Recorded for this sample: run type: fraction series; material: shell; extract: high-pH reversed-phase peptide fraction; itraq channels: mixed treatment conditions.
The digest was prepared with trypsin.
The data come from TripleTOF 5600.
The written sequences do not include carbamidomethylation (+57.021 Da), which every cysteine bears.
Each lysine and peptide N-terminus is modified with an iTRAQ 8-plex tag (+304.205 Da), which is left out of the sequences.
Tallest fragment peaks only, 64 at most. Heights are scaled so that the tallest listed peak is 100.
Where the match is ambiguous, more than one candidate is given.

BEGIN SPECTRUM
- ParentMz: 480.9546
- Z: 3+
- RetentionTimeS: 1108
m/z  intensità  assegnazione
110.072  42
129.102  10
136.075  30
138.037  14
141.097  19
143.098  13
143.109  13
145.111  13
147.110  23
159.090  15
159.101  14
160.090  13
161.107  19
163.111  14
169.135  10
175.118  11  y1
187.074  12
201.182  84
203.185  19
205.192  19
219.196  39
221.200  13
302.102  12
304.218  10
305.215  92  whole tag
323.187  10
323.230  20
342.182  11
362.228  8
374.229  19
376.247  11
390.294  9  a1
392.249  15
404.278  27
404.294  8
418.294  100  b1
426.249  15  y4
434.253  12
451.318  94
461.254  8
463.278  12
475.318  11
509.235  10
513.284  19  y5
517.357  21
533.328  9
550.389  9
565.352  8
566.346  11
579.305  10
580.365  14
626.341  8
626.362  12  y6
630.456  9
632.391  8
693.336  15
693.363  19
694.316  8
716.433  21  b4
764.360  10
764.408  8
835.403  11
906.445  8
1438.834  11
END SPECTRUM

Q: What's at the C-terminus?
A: R = arginine.

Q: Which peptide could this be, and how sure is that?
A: LPSNVLSPPGR (99%)

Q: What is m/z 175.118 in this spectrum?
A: Identity of m/z 175.118: y1 - the last residue (R), charge 1+.